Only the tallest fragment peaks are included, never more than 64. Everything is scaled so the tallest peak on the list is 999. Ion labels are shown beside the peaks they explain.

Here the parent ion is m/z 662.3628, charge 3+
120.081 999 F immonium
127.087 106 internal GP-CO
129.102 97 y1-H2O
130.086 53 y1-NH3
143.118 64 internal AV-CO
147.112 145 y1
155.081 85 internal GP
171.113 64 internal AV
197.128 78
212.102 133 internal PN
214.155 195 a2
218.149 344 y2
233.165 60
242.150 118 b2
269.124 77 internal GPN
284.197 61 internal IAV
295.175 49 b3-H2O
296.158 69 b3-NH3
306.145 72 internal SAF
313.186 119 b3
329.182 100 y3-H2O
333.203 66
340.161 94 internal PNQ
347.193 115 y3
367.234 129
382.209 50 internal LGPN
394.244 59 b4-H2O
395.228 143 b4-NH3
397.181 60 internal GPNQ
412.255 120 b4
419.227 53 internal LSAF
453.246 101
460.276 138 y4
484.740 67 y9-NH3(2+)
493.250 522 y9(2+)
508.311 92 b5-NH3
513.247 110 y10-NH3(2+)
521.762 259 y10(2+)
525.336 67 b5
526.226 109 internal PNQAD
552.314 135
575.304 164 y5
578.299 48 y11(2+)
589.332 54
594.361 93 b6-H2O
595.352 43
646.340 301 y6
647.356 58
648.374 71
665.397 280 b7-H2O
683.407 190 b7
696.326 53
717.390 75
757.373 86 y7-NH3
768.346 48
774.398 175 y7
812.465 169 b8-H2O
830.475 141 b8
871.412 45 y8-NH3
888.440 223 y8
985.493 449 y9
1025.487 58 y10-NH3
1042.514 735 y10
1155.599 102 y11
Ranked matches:
* QIAVLSAFLGPNQADIEAK, 99%
Monoisotopic mass: 1984.0629 Da | Matched intensity: 89% | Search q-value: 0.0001

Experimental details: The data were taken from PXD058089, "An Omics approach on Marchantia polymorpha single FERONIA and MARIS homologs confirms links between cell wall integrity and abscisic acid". The sample was prepared from Marchantia polymorpha. Experimental condition: run type: fraction series; material: thallus with rhizoids; pooled conditions: Tak-1, Tak-2, Mpfer-1, Mpmri-1; extract: strong cation exchange fractionation; fraction: SCX fraction 7. Proteins were cut into peptides with trypsin. Measured on Q Exactive Plus (HCD).